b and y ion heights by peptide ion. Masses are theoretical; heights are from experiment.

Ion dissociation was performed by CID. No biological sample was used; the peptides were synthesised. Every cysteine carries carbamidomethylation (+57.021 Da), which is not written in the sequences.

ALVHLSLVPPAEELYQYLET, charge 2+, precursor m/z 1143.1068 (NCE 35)
362.192 / 3 y3
421.256 / 14 b4
514.319 / 3 b10 2+
525.255 / 24 y4
534.340 / 42 b5
549.837 / 1 b11 2+
614.358 / 4 b12 2+
621.372 / 22 b6
653.314 / 31 y5
734.456 / 91 b7
735.422 / 45 b14 2+
816.377 / 42 y6
833.524 / 999 b8
880.983 / 96 b16 2+
929.461 / 28 y7
930.577 / 13 b9
962.514 / 530 b17 2+
1001.512 / 18 y17 2+
1027.630 / 49 b10
1051.046 / 35 y18 2+
1058.504 / 23 y8
1098.667 / 56 b11
1107.588 / 54 y19 2+
1187.547 / 10 y9
1227.710 / 35 b12
1356.752 / 38 b13
1452.689 / 881 y12
1469.836 / 99 b14
1551.758 / 25 y13
1632.900 / 124 b15
1664.842 / 8 y14
1751.874 / 12 y15
1760.958 / 119 b16
1924.021 / 28 b17

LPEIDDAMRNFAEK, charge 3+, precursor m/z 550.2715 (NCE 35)
211.144 / 43 b2
276.155 / 5 y2
340.187 / 34 b3
347.193 / 7 y3
382.706 / 12 y6 2+
448.226 / 11 y7 2+
453.271 / 50 b4
483.745 / 207 y8 2+
494.261 / 16 y4
521.255 / 13 b9 2+
541.258 / 131 y9 2+
568.298 / 27 b5
598.772 / 133 y10 2+
608.304 / 19 y5
655.314 / 275 y11 2+
683.325 / 75 b6
687.330 / 31 b12 2+
719.835 / 994 y12 2+
751.851 / 50 b13 2+
754.362 / 4 b7
764.405 / 1 y6
768.362 / 999 y13 2+
885.402 / 4 b8
895.445 / 1 y7
966.483 / 4 y8
1041.503 / 1 b9
1081.510 / 2 y9
1196.536 / 1 y10
1302.615 / 1 b11
1373.652 / 1 b12

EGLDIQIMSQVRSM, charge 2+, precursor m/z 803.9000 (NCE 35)
237.090 / 16 y2
300.155 / 21 b3
393.191 / 499 y3
415.182 / 85 b4
476.241 / 2 y8 2+
492.260 / 403 y4
528.266 / 142 b5
540.270 / 25 y9 2+
596.812 / 41 y10 2+
620.318 / 310 y5
654.326 / 106 y11 2+
656.325 / 205 b6
685.858 / 630 b12 2+
707.350 / 954 y6
710.868 / 44 y12 2+
729.375 / 195 b13 2+
739.379 / 68 y13 2+
769.409 / 302 b7
838.391 / 999 y7
900.450 / 298 b8
951.475 / 630 y8
987.482 / 92 b9
1079.534 / 813 y9
1115.540 / 170 b10
1192.618 / 132 y10
1214.609 / 343 b11
1307.645 / 99 y11
1370.710 / 40 b12
1457.742 / 5 b13

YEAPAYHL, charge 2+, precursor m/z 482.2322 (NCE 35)
252.134 / 1 y4 2+
269.161 / 19 y2
293.113 / 706 b2
300.661 / 15 y5 2+
336.179 / 46 y6 2+
364.150 / 369 b3
400.701 / 1 y7 2+
416.685 / 63 b7 2+
432.224 / 10 y3
461.203 / 7 b4
503.261 / 13 y4
532.240 / 5 b5
600.314 / 577 y5
671.351 / 999 y6
695.304 / 12 b6
800.394 / 33 y7
832.362 / 5 b7

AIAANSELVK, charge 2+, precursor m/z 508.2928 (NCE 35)
147.113 / 11 y1
185.128 / 191 b2
246.181 / 22 y2
256.166 / 87 b3
288.174 / 1 y5 2+
327.203 / 63 b4
345.195 / 1 y6 2+
359.265 / 15 y3
416.232 / 127 y8 2+
441.246 / 29 b5
472.774 / 31 y9 2+
488.308 / 25 y4
528.278 / 9 b6
575.340 / 51 y5
657.320 / 6 b7
689.383 / 173 y6
760.420 / 198 y7
770.404 / 26 b8
831.457 / 999 y8
869.473 / 112 b9
944.541 / 1 y9

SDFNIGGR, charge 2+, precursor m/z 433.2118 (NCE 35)
175.119 / 81 y1
201.627 / 4 y4 2+
203.066 / 238 b2
232.140 / 85 y2
258.648 / 6 y5 2+
289.162 / 999 y3
332.182 / 247 y6 2+
350.135 / 131 b3
389.696 / 18 y7 2+
402.246 / 270 y4
464.178 / 116 b4
516.289 / 304 y5
577.262 / 456 b5
634.283 / 29 b6
663.357 / 678 y6
691.305 / 5 b7
778.384 / 10 y7

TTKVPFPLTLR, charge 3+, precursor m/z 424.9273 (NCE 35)
166.102 / 1 b3 2+
175.119 / 19 y1
195.129 / 1 y3 2+
203.103 / 21 b2
215.637 / 1 b4 2+
264.163 / 18 b5 2+
288.203 / 22 y2
300.197 / 999 y5 2+
331.198 / 4 b3
337.697 / 152 b6 2+
373.732 / 3 y6 2+
386.224 / 151 b7 2+
389.251 / 188 y3
430.266 / 11 b4
442.766 / 67 b8 2+
493.289 / 20 b9 2+
502.335 / 140 y4
527.319 / 50 b5
535.840 / 79 y9 2+
549.832 / 6 b10 2+
586.364 / 16 y10 2+
599.388 / 345 y5
674.387 / 281 b6
746.456 / 1 y6
771.440 / 1 b7
843.509 / 3 y7
884.524 / 1 b8
942.577 / 1 y8
985.572 / 1 b9

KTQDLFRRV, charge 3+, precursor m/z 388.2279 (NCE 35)
115.579 / 1 b2 2+
118.086 / 1 y1
137.597 / 1 y2 2+
179.608 / 1 b3 2+
215.648 / 5 y3 2+
293.663 / 2 b5 2+
358.208 / 5 b3
430.288 / 5 y3
467.267 / 678 y7 2+
473.235 / 493 b4
517.791 / 999 y8 2+
523.299 / 948 b8 2+
577.357 / 2 y4
586.320 / 5 b5
690.441 / 3 y5
733.388 / 1 b6
805.468 / 3 y6
889.489 / 1 b7
933.526 / 1 y7

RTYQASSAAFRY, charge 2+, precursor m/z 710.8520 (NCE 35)
258.156 / 30 b2
338.182 / 71 y2
354.177 / 12 b6 2+
401.198 / 204 y7 2+
421.219 / 41 b3
433.212 / 25 b8 2+
485.251 / 64 y3
542.265 / 40 b10 2+
549.278 / 66 b4
556.288 / 48 y4
582.278 / 49 y10 2+
620.315 / 999 b5
627.325 / 83 y5
632.801 / 62 y11 2+
714.357 / 5 y6
794.379 / 108 b7
801.389 / 91 y7
865.416 / 187 b8
872.426 / 115 y8
936.453 / 318 b9
1000.485 / 77 y9
1083.522 / 244 b10
1163.548 / 99 y10
1239.623 / 10 b11
1264.596 / 128 y11

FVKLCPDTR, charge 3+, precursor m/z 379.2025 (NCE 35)
175.119 / 7 y1
188.123 / 1 b3 2+
196.100 / 1 y3 2+
244.627 / 227 y4 2+
244.665 / 227 b4 2+
247.144 / 128 b2
276.167 / 409 y2
324.642 / 370 y5 2+
324.681 / 370 b5 2+
373.207 / 81 b6 2+
375.239 / 1 b3
381.184 / 1 y6 2+
391.194 / 28 y3
430.720 / 233 b7 2+
445.232 / 999 y7 2+
481.244 / 3 b8 2+
488.246 / 423 y4
488.323 / 423 b4
494.766 / 258 y8 2+
648.277 / 105 y5
648.354 / 105 b5
761.361 / 14 y6
860.433 / 1 b7
889.456 / 1 y7

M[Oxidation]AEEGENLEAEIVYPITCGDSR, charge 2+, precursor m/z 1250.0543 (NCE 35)
434.199 / 3 y4
477.165 / 6 b4
534.186 / 1 b5
594.230 / 18 y5
663.229 / 6 b6
695.278 / 71 y6
705.340 / 2 y12 2+
777.272 / 7 b7
805.380 / 4 y14 2+
808.362 / 28 y7
861.922 / 3 y15 2+
890.356 / 31 b8
905.415 / 999 y8
983.465 / 4 y17 2+
1011.975 / 3 y18 2+
1019.399 / 69 b9
1068.478 / 730 y9
1076.497 / 12 y19 2+
1090.436 / 43 b10
1141.018 / 22 y20 2+
1167.546 / 247 y10
1176.537 / 19 y21 2+
1219.478 / 95 b11
1280.630 / 127 y11
1332.562 / 125 b12
1409.673 / 67 y12
1431.631 / 337 b13
1480.710 / 88 y13
1594.694 / 409 b14
1609.753 / 49 y14
1691.747 / 2 b15
1722.837 / 29 y15
1804.831 / 33 b16
1836.880 / 16 y16
1905.879 / 9 b17
1965.922 / 7 y17

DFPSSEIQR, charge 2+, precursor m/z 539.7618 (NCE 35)
175.119 / 17 y1
263.103 / 50 b2
273.156 / 1 y4 2+
303.178 / 10 y2
360.155 / 9 b3
360.188 / 9 y6 2+
408.714 / 999 y7 2+
416.262 / 15 y3
447.187 / 9 b4
482.248 / 41 y8 2+
534.219 / 5 b5
545.304 / 8 y4
632.336 / 21 y5
663.262 / 7 b6
719.368 / 26 y6
776.346 / 9 b7
816.421 / 174 y7
904.405 / 16 b8
963.489 / 1 y8